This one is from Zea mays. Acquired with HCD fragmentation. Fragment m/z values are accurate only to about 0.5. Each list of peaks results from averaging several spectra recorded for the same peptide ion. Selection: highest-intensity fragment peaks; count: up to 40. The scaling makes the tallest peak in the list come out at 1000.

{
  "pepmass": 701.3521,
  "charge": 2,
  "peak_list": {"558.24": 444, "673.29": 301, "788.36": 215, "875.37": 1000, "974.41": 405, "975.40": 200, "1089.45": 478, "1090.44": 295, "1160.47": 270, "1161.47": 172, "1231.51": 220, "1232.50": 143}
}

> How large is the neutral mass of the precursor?
The m/z less the proton mass (1.00728), all multiplied by 2, is 1400.690 Da.

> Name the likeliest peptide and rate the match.
1) VAAADVSDDGVQVR - 0.99

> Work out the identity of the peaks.
558.24 y5; 673.29 y6; 788.36 y7; 875.37 y8; 974.41 y9; 1089.45 y10; 1160.47 y11; 1231.51 y12; 975.40 y9 iso1; 1090.44 y10 iso1; 1161.47 y11 iso1; 1232.50 y12 iso1

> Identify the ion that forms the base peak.
Ion y8 is the peak at m/z 875.37: the last 8 residues (SDDGVQVR), charge 1+.